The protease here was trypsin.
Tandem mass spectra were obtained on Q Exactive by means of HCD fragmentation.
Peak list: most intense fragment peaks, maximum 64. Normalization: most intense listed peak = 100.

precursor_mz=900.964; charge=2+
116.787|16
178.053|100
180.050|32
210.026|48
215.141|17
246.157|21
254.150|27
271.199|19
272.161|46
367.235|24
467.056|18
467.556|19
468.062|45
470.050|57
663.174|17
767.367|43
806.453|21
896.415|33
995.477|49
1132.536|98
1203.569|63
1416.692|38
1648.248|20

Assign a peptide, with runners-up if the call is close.
GITINVAHVEYQTEAR (confidence 0.99)

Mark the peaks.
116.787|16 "unknown"
178.053|100 "unknown"
180.050|32 "unknown"
210.026|48 "unknown"
215.141|17 "internal IT"
246.157|21 "y2+"
254.150|27 "b3-H2O+"
271.199|19 "unknown"
272.161|46 "b3+"
367.235|24 "b4-H2O+"
467.056|18 "unknown"
467.556|19 "unknown"
468.062|45 "unknown"
470.050|57 "unknown"
663.174|17 "unknown"
767.367|43 "y6+"
806.453|21 "b8+"
896.415|33 "y7+"
995.477|49 "y8+"
1132.536|98 "y9+"
1203.569|63 "y10+"
1416.692|38 "y12+"
1648.248|20 "unknown"

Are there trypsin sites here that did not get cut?
No missed sites.